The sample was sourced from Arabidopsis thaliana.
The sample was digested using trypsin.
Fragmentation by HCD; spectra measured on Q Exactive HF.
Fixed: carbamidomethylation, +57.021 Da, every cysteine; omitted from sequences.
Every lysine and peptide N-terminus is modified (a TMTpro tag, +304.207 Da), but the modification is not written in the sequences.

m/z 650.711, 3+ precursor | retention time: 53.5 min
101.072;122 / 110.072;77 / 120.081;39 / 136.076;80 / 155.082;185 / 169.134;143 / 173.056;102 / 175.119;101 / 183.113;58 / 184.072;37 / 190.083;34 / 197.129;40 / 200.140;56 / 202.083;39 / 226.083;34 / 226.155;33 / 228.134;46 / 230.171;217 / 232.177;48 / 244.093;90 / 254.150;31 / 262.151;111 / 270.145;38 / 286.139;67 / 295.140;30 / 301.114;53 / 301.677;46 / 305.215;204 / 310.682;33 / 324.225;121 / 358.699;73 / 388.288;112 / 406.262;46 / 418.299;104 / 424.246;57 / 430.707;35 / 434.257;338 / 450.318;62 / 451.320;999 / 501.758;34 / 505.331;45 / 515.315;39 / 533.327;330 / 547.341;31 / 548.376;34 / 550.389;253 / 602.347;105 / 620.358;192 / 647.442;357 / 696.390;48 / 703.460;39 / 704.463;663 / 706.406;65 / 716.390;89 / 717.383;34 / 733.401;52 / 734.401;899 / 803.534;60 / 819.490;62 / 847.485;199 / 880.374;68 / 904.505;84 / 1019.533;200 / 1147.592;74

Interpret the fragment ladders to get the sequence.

Precursor m/z 650.711 at 3+ works out to 1949.111 Da neutral mass.

The y series is read from the C-terminus and starts from water plus a proton (19.018):
y1 451.320: +432.302 = K(+304.21)
y2 550.389: +99.069 = V
y3 647.442: +97.053 = P
y4 704.463: +57.021 = G
y5 803.534: +99.071 = V
Final y -> MH+: 1146.58 = an unassigned stretch

The b ions, taken from the N-terminus, build up from a proton (1.007):
b1 434.257: +433.250 = E with the terminal +304.21
b2 533.327: +99.070 = V
b3 620.358: +87.031 = S
b4 734.401: +114.043 = N
b5 847.485: +113.084 = L/I
b6 904.505: +57.020 = G
b7 1019.533: +115.028 = D
b8 1147.592: +128.059 = Q

Peptide match EVSNLGDQVGPVK; calc. mass 1949.108 Da. Telling L from I takes more than these masses.

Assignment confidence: almost certain, 99%
Ions assigned: 451.320 -> y1; 734.401 -> b4; 704.463 -> y4; 647.442 -> y3; 434.257 -> b1; 533.327 -> b2; 550.389 -> y2; 305.215 -> intact tag; 1019.533 -> b7; 847.485 -> b5; 620.358 -> b3; 155.082 -> GP internal; 169.134 -> PV-CO internal; 101.072 -> imm Q; 324.225 -> y3²⁺; 602.347 -> b3-H2O; 173.056 -> GD internal; 244.093 -> DQ internal; 716.390 -> b4-H2O; 904.505 -> b6; 1147.592 -> b8; 286.139 -> LGD internal; 706.406 -> a4; 819.490 -> a5; 803.534 -> y5; 200.140 -> NL-CO internal; 301.114 -> GDQ internal; 406.262 -> a1; 228.134 -> NL internal; 505.331 -> a2; 197.129 -> PV internal; 515.315 -> b2-H2O; 202.083 -> SN internal; 184.072 -> SN-H2O internal; 254.150 -> VGP internal